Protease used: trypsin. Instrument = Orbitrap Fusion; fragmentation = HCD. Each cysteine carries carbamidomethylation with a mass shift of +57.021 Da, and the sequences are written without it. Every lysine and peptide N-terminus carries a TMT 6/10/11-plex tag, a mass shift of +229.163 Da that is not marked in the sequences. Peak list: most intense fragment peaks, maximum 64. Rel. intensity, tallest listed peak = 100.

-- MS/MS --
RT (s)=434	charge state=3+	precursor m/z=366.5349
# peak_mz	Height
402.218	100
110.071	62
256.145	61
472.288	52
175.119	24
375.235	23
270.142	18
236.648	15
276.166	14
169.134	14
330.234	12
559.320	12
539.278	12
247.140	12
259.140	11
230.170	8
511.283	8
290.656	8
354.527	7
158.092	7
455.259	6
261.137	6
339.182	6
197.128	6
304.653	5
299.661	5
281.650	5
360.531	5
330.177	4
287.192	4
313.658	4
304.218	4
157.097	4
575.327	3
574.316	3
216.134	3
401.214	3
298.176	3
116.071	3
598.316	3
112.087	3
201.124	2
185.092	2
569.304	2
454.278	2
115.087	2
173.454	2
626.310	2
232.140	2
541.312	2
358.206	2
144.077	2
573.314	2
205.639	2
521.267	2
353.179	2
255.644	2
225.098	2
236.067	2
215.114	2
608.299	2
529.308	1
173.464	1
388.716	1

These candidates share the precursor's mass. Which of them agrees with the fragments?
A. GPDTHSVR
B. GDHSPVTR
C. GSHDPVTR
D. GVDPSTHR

B, that is, GDHSPVTR. Matches among the b and y ions: 2 for A, 12 for B, 10 for C and 2 for D.

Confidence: confident
Peak assignments: {"b2": 402.218, "Imm-H": 110.071, "y4": 472.288, "y1": 175.119, "y3": 375.235, "b3++": 270.142, "y4++": 236.648, "y2": 276.166, "int(PV-CO)": 169.134, "y5": 559.320, "b3": 539.278, "y2-NH3": 259.140, "intact tag": 230.170, "a3": 511.283, "y1-NH3": 158.092, "y4-NH3": 455.259, "b3-H2O++": 261.137, "int(PV)": 197.128, "b4-H2O++": 304.653, "p-H2O+++": 360.531, "b1": 287.192, "b4++": 313.658, "int(SP-CO)": 157.097, "int(PVT)": 298.176, "a4": 598.316, "Imm-R-NH3": 112.087, "int(VT)": 201.124, "int(SP)": 185.092, "y4-H2O": 454.278, "b4": 626.310, "y5-H2O": 541.312, "y3-NH3": 358.206, "b3-H2O": 521.267, "b5-H2O++": 353.179, "int(HS)": 225.098, "b4-H2O": 608.299}